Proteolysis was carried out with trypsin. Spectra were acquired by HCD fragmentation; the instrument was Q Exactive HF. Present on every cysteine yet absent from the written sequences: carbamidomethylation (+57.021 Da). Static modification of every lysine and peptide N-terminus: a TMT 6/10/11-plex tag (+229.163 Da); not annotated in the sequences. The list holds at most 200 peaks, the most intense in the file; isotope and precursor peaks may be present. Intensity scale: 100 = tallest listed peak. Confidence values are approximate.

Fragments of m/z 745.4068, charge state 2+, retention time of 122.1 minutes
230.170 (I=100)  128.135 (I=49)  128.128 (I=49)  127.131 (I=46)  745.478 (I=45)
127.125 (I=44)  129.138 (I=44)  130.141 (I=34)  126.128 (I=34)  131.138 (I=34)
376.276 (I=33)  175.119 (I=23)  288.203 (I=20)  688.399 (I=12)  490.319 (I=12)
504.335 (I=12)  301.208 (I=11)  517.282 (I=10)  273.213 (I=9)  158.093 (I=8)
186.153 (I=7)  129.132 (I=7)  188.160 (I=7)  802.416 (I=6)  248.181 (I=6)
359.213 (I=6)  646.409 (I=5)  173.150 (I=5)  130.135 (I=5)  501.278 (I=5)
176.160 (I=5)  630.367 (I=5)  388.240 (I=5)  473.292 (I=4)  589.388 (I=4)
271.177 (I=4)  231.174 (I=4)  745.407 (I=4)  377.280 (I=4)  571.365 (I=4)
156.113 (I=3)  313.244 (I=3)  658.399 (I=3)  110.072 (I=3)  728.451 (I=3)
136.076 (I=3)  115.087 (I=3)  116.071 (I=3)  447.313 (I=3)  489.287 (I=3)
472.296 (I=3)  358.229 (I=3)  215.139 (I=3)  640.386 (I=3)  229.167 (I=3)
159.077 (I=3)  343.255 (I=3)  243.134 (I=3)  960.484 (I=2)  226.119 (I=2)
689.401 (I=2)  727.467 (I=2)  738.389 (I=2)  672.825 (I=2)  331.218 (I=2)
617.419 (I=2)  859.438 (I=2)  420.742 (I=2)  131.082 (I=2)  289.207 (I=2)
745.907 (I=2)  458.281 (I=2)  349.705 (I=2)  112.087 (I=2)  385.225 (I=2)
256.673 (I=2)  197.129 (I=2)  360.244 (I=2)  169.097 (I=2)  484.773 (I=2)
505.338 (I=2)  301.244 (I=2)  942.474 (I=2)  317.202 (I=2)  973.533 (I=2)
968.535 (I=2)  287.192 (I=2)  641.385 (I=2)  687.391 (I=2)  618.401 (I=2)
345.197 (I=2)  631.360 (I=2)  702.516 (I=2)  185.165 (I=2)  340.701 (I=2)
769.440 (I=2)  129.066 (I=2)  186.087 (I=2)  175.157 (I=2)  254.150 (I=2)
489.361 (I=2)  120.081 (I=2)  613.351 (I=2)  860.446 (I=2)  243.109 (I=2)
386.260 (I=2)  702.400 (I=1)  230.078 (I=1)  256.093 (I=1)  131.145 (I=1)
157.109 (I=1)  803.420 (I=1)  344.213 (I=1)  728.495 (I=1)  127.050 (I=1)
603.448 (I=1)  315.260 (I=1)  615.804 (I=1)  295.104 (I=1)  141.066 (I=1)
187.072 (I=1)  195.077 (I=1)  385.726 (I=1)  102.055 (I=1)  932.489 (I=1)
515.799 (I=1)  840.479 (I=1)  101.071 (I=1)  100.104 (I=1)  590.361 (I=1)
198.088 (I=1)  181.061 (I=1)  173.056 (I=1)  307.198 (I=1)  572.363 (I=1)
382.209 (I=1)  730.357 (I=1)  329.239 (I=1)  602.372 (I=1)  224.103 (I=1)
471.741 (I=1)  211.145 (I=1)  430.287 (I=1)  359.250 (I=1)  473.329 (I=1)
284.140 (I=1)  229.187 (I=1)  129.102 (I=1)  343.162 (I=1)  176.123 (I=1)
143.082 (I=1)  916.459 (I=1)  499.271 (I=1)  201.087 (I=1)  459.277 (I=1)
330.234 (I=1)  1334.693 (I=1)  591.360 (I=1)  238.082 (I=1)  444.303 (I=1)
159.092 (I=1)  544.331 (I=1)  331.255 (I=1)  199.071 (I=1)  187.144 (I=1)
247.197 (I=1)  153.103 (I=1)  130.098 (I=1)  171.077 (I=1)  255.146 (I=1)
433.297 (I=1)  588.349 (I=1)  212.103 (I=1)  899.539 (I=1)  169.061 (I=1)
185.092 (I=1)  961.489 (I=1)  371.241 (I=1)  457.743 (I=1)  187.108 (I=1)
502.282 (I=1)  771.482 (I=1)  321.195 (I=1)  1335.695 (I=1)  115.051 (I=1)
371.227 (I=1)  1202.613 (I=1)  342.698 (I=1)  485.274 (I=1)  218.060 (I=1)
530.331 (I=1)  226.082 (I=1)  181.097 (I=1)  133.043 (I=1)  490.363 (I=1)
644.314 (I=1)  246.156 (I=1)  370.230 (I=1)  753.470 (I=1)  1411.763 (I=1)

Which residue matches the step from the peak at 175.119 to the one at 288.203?
That is a gap of 113.084, so it matches leucine or isoleucine (L/I) (residue mass 113.084).

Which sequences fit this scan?
ASELGDGTLELR
Estimated probability: 0.99

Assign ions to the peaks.
E immonium: 102.055
R-NH3 immonium: 112.087
tag reporter: 126.128
tag reporter: 127.125
tag reporter: 127.131
tag reporter: 128.128
tag reporter: 128.135
tag reporter: 129.132
tag reporter: 129.138
tag reporter: 130.135
tag reporter: 130.141
tag reporter: 131.138
tag reporter: 131.145
y1-H2O: 157.109
y1-NH3: 158.093
y1: 175.119
y1 13C: 176.123
internal GDG: 230.078
tag ion: 230.170
tag ion 13C: 231.174
y2-NH3: 271.177
a1: 273.213
y2: 288.203
y2 13C: 289.207
b1: 301.208
internal LGDG: 343.162
a2: 360.244
b2-H2O: 370.230
b2: 388.240
a3: 489.287
b3-H2O: 499.271
b3: 517.282
y4: 530.331
a4: 602.372
b4: 630.367
b5: 687.391
y6: 688.399
y6 13C: 689.401
prec^2: 745.407
prec^2 13C: 745.907
b6: 802.416
b6 13C: 803.420
b7: 859.438
b7 13C: 860.446
a8: 932.489
b8-H2O: 942.474
b8: 960.484
b8 13C: 961.489
y9: 973.533
b10: 1202.613

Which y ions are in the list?
y1, y2, y4, y6 and y9.

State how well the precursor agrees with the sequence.
The calculated m/z is 745.4066, so the error is +0.2 ppm.